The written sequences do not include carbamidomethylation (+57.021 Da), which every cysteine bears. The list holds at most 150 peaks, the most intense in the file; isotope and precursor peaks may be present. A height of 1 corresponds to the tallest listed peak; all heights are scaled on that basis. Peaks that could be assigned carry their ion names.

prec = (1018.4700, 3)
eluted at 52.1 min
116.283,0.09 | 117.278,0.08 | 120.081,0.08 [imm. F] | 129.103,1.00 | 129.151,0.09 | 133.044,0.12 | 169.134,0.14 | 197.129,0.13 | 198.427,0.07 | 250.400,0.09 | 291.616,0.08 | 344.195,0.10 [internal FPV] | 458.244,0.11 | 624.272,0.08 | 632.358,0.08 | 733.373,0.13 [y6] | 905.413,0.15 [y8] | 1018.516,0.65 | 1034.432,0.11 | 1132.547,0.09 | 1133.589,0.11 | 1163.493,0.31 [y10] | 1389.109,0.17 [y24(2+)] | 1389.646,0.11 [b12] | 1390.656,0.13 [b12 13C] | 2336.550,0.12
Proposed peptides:
* KFPVFNPATEEELCQVEEGDKEDVDK selected as M+1	30%
* KFPVFN(+0.98)PATEEELCQVEEGDKEDVDK	20%
Observed mass: 3052.388 Da (M+1 peak)

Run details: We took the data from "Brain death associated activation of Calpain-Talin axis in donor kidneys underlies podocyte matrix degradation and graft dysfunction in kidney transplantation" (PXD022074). Material from Homo sapiens was analysed. Sample conditions: run type: fraction series; material: kidney cortex biopsy, pooled; fraction: gel slice 13. Proteolysis was carried out with trypsin. The mass spectrometer used for acquisition was Q Exactive HF.